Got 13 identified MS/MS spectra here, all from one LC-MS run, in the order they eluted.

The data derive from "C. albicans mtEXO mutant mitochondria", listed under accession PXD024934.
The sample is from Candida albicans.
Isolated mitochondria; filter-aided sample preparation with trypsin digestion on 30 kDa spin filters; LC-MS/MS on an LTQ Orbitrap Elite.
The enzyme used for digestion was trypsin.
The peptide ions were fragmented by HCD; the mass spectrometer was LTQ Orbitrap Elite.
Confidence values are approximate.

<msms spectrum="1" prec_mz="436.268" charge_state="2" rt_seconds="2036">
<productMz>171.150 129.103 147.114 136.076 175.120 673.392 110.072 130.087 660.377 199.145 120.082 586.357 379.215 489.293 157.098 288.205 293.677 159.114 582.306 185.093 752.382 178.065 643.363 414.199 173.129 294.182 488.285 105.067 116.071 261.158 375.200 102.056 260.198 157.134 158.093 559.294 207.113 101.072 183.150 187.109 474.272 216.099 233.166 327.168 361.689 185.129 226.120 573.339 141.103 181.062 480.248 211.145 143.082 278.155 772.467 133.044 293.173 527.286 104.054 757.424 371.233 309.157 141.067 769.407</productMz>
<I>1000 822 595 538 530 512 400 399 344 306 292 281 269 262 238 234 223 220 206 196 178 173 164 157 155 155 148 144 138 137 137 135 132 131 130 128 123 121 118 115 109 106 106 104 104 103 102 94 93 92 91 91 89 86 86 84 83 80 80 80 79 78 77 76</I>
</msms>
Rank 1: VVSPTQLK (99%)
Backbone bonds with an ion: 5 of 7
Peak assignments:
101.072 → imm Q
129.103 → y1-H2O
130.087 → y1-NH3
147.114 → y1
171.150 → a2
199.145 → b2
260.198 → y2
309.157 → int. PTQ-H2O
327.168 → int. PTQ
371.233 → y3-NH3
414.199 → int. SPTQ
586.357 → y5
673.392 → y6
772.467 → y7

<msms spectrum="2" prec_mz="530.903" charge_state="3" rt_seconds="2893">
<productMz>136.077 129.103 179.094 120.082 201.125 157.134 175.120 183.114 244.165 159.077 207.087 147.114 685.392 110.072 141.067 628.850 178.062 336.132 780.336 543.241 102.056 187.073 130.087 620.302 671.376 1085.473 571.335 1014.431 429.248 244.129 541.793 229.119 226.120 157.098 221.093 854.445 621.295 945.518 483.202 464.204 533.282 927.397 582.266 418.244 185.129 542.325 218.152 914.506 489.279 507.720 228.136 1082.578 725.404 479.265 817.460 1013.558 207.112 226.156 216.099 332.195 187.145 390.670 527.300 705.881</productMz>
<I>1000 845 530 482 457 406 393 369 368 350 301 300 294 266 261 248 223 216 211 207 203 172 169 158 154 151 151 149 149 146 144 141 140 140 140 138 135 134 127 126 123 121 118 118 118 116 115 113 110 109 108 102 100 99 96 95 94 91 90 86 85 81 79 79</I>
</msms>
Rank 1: GEYGVASFC[+57.0215]SDKDR (99%)
Backbone bonds with an ion: 8 of 13
Peak assignments:
102.056 → imm E
120.082 → imm F
136.077 → imm Y
159.077 → a2
175.120 → y1
187.073 → b2
228.136 → int. GVA
390.670 → y6²⁺
418.244 → y3
464.204 → y7²⁺
507.720 → y8²⁺
543.241 → y9²⁺
620.302 → y5
780.336 → y6
927.397 → y7
1014.431 → y8
1085.473 → y9

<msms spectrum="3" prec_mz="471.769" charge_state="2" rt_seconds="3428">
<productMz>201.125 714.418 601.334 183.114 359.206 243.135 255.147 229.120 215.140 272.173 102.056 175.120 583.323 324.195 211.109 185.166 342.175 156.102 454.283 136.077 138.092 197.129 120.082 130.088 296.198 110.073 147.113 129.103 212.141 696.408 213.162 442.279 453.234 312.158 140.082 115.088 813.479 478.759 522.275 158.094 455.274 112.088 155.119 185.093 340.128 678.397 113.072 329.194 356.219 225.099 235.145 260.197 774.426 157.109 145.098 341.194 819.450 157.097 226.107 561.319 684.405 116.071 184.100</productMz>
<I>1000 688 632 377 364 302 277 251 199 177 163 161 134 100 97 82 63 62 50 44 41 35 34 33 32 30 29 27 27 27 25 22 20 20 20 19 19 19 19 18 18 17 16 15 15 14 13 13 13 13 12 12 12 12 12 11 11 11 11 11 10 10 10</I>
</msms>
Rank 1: EVLELSPR (99%)
Backbone bonds with an ion: 5 of 7
Peak assignments:
102.056 → a1
112.088 → imm R-NH3
157.097 → int. SP-CO
157.109 → y1-H2O
158.094 → y1-NH3
175.120 → y1
185.093 → int. SP
185.166 → int. VL-CO
201.125 → a2
211.109 → b2-H2O
213.162 → int. VL
215.140 → int. LE-CO
229.120 → b2
243.135 → int. LE
255.147 → y2-NH3
272.173 → y2
324.195 → b3-H2O
341.194 → y3-H2O
356.219 → int. LEL
359.206 → y3
453.234 → b4-H2O
454.283 → y4-H2O
583.323 → y5-H2O
601.334 → y5
696.408 → y6-H2O
714.418 → y6

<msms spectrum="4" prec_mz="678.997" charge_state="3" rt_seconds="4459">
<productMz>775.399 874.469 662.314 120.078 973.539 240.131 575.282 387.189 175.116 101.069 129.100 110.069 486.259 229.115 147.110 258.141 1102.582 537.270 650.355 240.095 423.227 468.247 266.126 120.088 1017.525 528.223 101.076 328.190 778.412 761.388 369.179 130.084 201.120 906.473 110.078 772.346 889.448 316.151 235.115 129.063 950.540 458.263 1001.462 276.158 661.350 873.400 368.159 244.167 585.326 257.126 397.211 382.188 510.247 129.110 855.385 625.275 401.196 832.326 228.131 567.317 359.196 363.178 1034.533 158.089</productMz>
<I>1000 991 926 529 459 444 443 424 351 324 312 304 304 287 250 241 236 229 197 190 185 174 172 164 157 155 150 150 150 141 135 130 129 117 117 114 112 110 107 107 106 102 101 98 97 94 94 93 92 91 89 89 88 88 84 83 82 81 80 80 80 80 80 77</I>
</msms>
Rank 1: FPHQFDTQQQQLNFEK (99%)
Backbone bonds with an ion: 11 of 15
Peak assignments:
276.158 → y2
363.178 → int. PHQ
382.188 → b3
423.227 → y3
510.247 → b4
528.223 → int. HQFD
537.270 → y4
625.275 → int. PHQFD
650.355 → y5
761.388 → y6-NH3
772.346 → b6
778.412 → y6
855.385 → b7-H2O
873.400 → b7
889.448 → y7-NH3
906.473 → y7
1001.462 → b8
1034.533 → y8

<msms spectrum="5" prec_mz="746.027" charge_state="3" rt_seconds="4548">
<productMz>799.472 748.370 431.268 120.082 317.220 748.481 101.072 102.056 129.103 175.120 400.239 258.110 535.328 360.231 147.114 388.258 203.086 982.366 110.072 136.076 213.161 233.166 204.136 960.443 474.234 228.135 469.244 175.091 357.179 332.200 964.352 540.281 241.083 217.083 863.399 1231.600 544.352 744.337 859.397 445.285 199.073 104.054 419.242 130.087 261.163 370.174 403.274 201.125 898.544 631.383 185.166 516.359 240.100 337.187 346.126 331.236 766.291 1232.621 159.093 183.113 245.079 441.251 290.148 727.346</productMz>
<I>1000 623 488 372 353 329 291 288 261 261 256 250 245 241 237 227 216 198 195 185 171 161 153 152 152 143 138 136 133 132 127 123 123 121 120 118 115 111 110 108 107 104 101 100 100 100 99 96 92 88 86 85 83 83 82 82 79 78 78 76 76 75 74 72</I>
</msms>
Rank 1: QYTDEESEVQEVPASNVALK (90%)
Backbone bonds with an ion: 8 of 19
Peak assignments:
101.072 → a1
102.056 → imm E
129.103 → y1-H2O
130.087 → y1-NH3
136.076 → imm Y
147.114 → y1
331.236 → y3
346.126 → int. TDE
357.179 → int. EVQ
370.174 → int. PASN
400.239 → y8²⁺
469.244 → int. PASNV
540.281 → int. PASNVA
544.352 → y5
631.383 → y6
766.291 → b6
799.472 → y8
898.544 → y9
964.352 → b8-H2O
982.366 → b8

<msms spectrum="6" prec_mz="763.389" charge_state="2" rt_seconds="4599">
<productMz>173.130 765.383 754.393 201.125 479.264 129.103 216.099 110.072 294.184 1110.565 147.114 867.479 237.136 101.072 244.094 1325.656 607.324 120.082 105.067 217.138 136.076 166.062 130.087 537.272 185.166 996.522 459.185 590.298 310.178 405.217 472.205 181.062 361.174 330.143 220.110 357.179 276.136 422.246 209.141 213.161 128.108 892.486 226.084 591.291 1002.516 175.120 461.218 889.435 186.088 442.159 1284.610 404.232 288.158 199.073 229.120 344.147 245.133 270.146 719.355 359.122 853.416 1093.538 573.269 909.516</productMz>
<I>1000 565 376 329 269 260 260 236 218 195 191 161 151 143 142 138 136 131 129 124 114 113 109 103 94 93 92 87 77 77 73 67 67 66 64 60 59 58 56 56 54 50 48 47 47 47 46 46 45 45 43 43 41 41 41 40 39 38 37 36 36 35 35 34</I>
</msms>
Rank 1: TVSQNEIFQGQFK (99%)
Backbone bonds with an ion: 11 of 12
Peak assignments:
101.072 → imm Q
120.082 → imm F
129.103 → y1-H2O
130.087 → y1-NH3
147.114 → y1
173.130 → a2
186.088 → int. QG
201.125 → b2
216.099 → int. SQ
226.084 → int. NE-H2O
244.094 → int. NE
270.146 → b3-H2O
276.136 → int. FQ
288.158 → b3
294.184 → y2
330.143 → int. SQN
357.179 → int. NEI
404.232 → y3-H2O
405.217 → y3-NH3
422.246 → y3
459.185 → int. SQNE
461.218 → int. FQGQ
479.264 → y4
590.298 → y5-NH3
607.324 → y5
754.393 → y6
867.479 → y7
996.522 → y8
1093.538 → y9-NH3
1110.565 → y9
1325.656 → y11

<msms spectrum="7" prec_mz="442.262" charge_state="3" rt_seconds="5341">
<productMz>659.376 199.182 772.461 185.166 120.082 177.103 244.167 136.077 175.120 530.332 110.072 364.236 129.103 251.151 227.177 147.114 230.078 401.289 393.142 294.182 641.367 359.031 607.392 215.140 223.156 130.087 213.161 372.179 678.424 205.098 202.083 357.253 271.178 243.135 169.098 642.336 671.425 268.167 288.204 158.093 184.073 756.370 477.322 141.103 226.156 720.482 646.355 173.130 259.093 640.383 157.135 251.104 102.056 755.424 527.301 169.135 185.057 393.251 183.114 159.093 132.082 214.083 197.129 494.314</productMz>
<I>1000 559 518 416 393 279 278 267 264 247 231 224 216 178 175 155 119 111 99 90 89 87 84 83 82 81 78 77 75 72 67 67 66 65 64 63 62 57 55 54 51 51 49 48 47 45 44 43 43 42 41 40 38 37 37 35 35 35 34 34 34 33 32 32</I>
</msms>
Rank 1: VINDYLLHIPK (99%)
Backbone bonds with an ion: 7 of 10
Peak assignments:
110.072 → imm H
129.103 → y1-H2O
130.087 → y1-NH3
136.077 → imm Y
147.114 → y1
185.166 → a2
213.161 → b2
226.156 → y2-H2O
244.167 → y2
357.253 → y3
364.236 → int. LLH
393.142 → int. NDY
477.322 → int. LLHI
494.314 → y4
527.301 → int. YLLH
607.392 → y5
720.482 → y6

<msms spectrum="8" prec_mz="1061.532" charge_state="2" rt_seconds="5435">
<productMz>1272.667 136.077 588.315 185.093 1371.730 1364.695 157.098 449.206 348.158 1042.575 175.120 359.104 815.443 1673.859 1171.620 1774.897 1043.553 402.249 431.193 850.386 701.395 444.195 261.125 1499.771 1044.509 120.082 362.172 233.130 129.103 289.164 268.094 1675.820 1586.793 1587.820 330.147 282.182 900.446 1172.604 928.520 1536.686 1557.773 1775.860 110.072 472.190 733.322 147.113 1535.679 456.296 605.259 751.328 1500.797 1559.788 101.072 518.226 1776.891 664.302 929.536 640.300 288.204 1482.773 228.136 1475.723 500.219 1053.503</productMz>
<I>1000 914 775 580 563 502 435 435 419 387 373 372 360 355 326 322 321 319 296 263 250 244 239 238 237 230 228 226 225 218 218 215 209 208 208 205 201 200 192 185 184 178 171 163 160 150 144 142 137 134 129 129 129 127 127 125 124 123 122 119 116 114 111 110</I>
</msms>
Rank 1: SPYTSSQVTENLNIGEINR (99%)
Backbone bonds with an ion: 15 of 18
Peak assignments:
101.072 → imm Q
136.077 → imm Y
157.098 → a2
175.120 → y1
185.093 → b2
228.136 → int. QV
233.130 → int. PY-CO
261.125 → int. PY
289.164 → y2
330.147 → b3-H2O
348.158 → b3
362.172 → int. PYT
402.249 → y3
431.193 → b4-H2O
449.206 → b4
518.226 → b5-H2O
588.315 → y5
605.259 → b6-H2O
664.302 → int. PYTSSQ
701.395 → y6
733.322 → b7-H2O
751.328 → b7
815.443 → y7
850.386 → b8
928.520 → y8
1042.575 → y9
1171.620 → y10
1272.667 → y11
1371.730 → y12
1482.773 → y13-NH3
1499.771 → y13
1673.859 → y15
1774.897 → y16

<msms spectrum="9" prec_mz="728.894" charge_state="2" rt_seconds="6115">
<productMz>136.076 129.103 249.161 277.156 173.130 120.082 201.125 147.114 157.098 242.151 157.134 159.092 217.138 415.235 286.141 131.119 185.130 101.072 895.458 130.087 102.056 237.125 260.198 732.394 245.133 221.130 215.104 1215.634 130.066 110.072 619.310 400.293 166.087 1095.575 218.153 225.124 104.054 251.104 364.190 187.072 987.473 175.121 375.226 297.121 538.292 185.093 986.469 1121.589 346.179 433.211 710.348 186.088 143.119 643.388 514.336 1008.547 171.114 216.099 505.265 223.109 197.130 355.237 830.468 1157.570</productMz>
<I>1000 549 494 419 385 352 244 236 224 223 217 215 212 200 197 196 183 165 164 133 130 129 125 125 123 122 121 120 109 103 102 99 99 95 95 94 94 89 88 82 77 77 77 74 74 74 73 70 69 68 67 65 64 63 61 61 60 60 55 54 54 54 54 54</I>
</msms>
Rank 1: IQTTFNTLYDLK (90%)
Backbone bonds with an ion: 5 of 11
Peak assignments:
101.072 → imm Q
120.082 → imm F
129.103 → y1-H2O
130.087 → y1-NH3
136.076 → imm Y
147.114 → y1
225.124 → b2-NH3
242.151 → b2
260.198 → y2
375.226 → y3
538.292 → y4
1215.634 → y10
Further peaks fit a co-eluting peptide: SLYSLYLNTADAK, charge 2, m/z 729.88; its peaks: b2 201.125, y2 218.153, b3 364.190, y5 505.265, y6 619.310, y7 732.394, y8 895.458, y9 1008.547, y10 1095.575

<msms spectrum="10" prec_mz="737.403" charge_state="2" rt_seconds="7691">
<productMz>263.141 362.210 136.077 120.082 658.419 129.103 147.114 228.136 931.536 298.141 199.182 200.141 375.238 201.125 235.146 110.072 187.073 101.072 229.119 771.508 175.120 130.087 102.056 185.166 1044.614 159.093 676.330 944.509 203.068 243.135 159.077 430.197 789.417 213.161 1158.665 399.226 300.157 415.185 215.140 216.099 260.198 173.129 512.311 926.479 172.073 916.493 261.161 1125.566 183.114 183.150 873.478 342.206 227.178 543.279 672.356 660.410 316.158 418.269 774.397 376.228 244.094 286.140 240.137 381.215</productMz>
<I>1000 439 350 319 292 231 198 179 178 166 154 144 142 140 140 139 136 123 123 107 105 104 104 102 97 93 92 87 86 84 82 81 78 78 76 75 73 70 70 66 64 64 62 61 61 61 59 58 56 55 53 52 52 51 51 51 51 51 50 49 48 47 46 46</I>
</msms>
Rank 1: DSINLC[+57.0215]LPSTLLK (99%)
Backbone bonds with an ion: 8 of 12
Peak assignments:
129.103 → y1-H2O
130.087 → y1-NH3
147.114 → y1
203.068 → b2
260.198 → y2
298.141 → b3-H2O
430.197 → b4
543.279 → b5
658.419 → y6
771.508 → y7
931.536 → y8
1044.614 → y9
1158.665 → y10
Further peaks fit a co-eluting peptide: GELDIAVEEAANLK, charge 2, m/z 736.39; its peaks: b2 187.073, b3 300.157, b4 415.185, y8 873.478, y9 944.509

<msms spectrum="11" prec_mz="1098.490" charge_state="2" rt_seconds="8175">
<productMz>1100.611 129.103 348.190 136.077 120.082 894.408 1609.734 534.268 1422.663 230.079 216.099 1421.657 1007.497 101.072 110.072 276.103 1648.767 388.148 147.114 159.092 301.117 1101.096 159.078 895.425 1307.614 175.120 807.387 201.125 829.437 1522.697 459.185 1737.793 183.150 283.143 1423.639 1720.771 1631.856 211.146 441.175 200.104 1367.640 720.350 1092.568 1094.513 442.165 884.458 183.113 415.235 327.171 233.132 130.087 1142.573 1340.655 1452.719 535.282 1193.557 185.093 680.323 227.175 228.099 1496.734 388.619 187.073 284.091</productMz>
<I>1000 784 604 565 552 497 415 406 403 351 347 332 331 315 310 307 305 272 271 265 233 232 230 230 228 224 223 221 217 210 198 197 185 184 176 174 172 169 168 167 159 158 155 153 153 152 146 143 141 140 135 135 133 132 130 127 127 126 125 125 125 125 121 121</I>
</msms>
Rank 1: SANDAQSTGGGGWLSSWWGGSK (90%)
Backbone bonds with an ion: 15 of 21
Peak assignments:
101.072 → imm Q
129.103 → y1-H2O
130.087 → y1-NH3
147.114 → y1
159.078 → b2
159.092 → imm W
216.099 → int. TGG
301.117 → int. AND
348.190 → y4
388.148 → b4
441.175 → b5-H2O
442.165 → b5-NH3
459.185 → b5
534.268 → y5
720.350 → y6
807.387 → y7
894.408 → y8
1007.497 → y9
1193.557 → y10
1307.614 → y12
1421.657 → y14
1422.663 → y14 isotope
1522.697 → y15
1609.734 → y16
1720.771 → y17-NH3
1737.793 → y17

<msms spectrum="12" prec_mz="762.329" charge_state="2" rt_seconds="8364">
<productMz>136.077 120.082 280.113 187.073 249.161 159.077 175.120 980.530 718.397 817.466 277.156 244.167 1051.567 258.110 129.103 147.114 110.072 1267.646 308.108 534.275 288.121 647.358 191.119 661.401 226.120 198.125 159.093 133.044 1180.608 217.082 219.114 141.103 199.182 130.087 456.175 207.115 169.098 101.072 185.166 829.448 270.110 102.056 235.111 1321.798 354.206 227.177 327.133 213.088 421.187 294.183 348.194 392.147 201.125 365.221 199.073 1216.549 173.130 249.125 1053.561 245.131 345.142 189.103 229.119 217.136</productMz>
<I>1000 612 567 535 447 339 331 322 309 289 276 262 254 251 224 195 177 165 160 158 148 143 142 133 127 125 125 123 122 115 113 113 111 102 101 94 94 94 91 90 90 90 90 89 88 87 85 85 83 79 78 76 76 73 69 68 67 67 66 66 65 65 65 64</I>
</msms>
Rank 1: C[+57.0215]FYQDWMQAFK (90%)
Backbone bonds with an ion: 4 of 10
Peak assignments:
101.072 → imm Q
120.082 → imm F
129.103 → y1-H2O
130.087 → y1-NH3
133.044 → a1
136.077 → imm Y
147.114 → y1
159.093 → imm W
277.156 → y2-NH3
280.113 → a2
294.183 → y2
308.108 → b2
348.194 → y3-NH3
365.221 → y3
1216.549 → y9
Further peaks fit a co-eluting peptide: DAASEAYVAILMDR, charge 2, m/z 762.88; its peaks: y1 175.120, b2 187.073, b3 258.110, b4 345.142, y3 421.187, y4 534.275, y5 647.358, y6 718.397, y7 817.466, y8 980.530, y9 1051.567, y10 1180.608, y11 1267.646

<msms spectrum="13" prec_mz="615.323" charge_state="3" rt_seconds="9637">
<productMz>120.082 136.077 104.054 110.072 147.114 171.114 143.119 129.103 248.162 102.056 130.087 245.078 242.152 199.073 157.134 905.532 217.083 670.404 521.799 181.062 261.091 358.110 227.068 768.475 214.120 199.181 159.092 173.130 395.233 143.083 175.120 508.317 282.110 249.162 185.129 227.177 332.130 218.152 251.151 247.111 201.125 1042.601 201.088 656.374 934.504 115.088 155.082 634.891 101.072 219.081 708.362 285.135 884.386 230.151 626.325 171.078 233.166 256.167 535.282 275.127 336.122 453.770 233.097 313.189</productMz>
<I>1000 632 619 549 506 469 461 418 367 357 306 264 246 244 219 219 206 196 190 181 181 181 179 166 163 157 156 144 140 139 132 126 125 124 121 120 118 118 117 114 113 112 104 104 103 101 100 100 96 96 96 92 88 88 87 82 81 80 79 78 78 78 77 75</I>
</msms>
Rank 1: EDMEALIHHFLLFTK (99%)
Backbone bonds with an ion: 10 of 14
Peak assignments:
102.056 → a1
104.054 → imm M
110.072 → imm H
120.082 → imm F
129.103 → y1-H2O
130.087 → y1-NH3
147.114 → y1
157.134 → int. AL-CO
185.129 → int. AL
199.181 → int. LI-CO
201.088 → int. EA
217.083 → a2
227.068 → b2-H2O
227.177 → int. LI
230.151 → y2-H2O
233.097 → int. ME-CO
245.078 → b2
248.162 → y2
251.151 → int. IH
261.091 → int. ME
275.127 → int. HH
285.135 → int. HF
332.130 → int. MEA
358.110 → b3-H2O
395.233 → y3
508.317 → y4
521.799 → y8²⁺
535.282 → int. IHHF
634.891 → y10²⁺
670.404 → y11²⁺
768.475 → y6
905.532 → y7
1042.601 → y8